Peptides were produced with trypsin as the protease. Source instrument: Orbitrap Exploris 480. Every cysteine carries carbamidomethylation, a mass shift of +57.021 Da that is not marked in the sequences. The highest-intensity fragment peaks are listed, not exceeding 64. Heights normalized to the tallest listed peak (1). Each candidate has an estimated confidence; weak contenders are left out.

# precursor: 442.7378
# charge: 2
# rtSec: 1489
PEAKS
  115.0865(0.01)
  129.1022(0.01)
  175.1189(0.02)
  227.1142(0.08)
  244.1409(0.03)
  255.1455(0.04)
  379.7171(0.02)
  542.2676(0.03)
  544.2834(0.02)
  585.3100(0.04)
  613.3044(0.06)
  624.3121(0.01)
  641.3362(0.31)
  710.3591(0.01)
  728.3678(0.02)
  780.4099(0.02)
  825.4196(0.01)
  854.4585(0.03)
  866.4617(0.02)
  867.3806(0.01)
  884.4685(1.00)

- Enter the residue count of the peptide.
  8 residues.

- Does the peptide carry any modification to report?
  No, none.

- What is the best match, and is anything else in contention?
  SRPSNAPR - near certain, 99%

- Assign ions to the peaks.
  precursor = 884.4685, y(6) = 641.3362, b(2)-NH3 = 227.1142, b(6) = 613.3044, a(6) = 585.3100, y(2)-NH3 = 255.1455, b(2) = 244.1409, b(5) = 542.2676, y(5) = 544.2834, y(1) = 175.1189, y(7)-NH3 = 780.4099, b(7) = 710.3591, y(6)-NH3 = 624.3121

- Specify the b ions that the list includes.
  b2, b5, b6 and b7.